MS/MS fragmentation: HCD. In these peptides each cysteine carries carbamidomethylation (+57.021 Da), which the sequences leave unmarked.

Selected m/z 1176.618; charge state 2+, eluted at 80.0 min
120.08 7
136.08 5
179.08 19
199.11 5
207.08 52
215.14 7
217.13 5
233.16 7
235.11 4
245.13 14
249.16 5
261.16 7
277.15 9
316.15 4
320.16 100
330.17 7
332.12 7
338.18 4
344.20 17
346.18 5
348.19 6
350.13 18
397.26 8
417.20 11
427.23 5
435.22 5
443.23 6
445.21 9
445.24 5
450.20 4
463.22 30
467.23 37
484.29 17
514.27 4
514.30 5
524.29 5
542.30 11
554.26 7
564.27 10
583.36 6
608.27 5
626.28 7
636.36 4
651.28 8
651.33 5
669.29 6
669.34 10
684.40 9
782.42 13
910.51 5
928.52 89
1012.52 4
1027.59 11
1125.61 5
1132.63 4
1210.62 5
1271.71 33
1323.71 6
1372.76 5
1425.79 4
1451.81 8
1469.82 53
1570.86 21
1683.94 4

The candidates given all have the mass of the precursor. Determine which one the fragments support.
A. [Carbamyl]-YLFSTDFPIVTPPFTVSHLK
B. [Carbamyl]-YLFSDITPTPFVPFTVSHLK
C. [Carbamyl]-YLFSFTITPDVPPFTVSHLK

It's B: [Carbamyl]-YLFSDITPTPFVPFTVSHLK. Compare the matched b and y ions: 9 for A, 17 for B and 9 for C.

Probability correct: 99%
Fragment ions: b2 = 320.16; y8 = 928.52; y13 = 1469.82; b1 = 207.08; b3 = 467.23; y11 = 1271.71; int(LFSD) = 463.22; y14 = 1570.86; a1 = 179.08; int(FSD) = 350.13; y4 = 484.29; int(PFV) = 344.20; int(PF) = 245.13; y9 = 1027.59; int(SDIT) = 417.20; int(PTPFV) = 542.30; int(PFTVSH) = 669.34; y6 = 684.40; b5-H2O = 651.28; y3 = 397.26; y13-H2O = 1451.81; int(FSD-H2O) = 332.12; int(LF-CO) = 233.16; F immonium = 120.08; int(LF) = 261.16; b4 = 554.26; int(DIT) = 330.17; int(IT) = 215.14; int(PTPF) = 443.23; y5 = 583.36; int(LFS) = 348.19; b5 = 669.29; int(FTVS) = 435.22; y8-H2O = 910.51; int(TPFV) = 445.24; int(TPF) = 346.18; y12 = 1372.76; int(TP) = 199.11; int(PF-CO) = 217.13; Y immonium = 136.08; int(SDI) = 316.15; y11^2+ = 636.36; y15 = 1683.94; int(FS) = 235.11; int(SHL) = 338.18